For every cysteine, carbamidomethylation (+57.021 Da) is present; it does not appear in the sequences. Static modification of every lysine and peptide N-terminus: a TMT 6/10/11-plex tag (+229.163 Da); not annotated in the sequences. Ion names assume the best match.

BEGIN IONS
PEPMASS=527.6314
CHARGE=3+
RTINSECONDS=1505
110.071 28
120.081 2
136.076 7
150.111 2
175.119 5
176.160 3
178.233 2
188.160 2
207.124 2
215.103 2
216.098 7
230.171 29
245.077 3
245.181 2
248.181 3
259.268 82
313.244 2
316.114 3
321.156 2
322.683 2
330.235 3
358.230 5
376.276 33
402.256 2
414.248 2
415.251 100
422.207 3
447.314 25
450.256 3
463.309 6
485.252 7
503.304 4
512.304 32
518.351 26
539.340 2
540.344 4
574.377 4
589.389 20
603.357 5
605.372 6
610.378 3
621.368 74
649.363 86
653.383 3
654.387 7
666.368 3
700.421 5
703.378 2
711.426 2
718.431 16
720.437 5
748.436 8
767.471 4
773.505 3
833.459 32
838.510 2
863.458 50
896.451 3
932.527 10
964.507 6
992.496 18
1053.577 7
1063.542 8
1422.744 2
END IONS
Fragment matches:
376.276 → y1+ +K
447.314 → y2+ +A
518.351 → y3+ +A
589.389 → y4+ +A
718.431 → y5+ +E
833.459 → y6+ +D
932.527 → y7+ +V
358.230 → b2+ +GA
415.251 → b3+ +G
512.304 → b4+ +P
649.363 → b5+ +H
748.436 → b6+ +V
863.458 → b7+ +D
992.496 → b8+ +E
1063.542 → b9+ +A
700.421 → y5-H2O+
330.235 → a2+
621.368 → a5+
720.437 → a6+
964.507 → a8+
215.103 → internal VD
245.077 → internal DE
316.114 → internal DEA
110.071 → imm. H
230.171 → intact tag
Peptide: GAGPHVDEAAAK (99%)
Mods: only the fixed ones | Chemical formula: C63[13C]8H115N17[15N]2O21 | Precursor mass error: -0.0 ppm | Backbone bonds with an ion: 10 of 11 | From protein: Ribonuclease HIII (rnhC, P94541) | Residues: 269-280 | Organism: Bacillus subtilis | Precursor neutral mass: 1579.872 Da | Order not shown by the fragments: G1-A2

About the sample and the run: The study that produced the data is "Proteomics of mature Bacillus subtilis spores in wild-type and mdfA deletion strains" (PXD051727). The material is from Bacillus subtilis PY79. Sample conditions: strain: PY79; material: mature spores; extract: high pH reversed-phase peptide fraction; fraction: 2. The proteins were cleaved with trypsin. Which instrument? Orbitrap Fusion.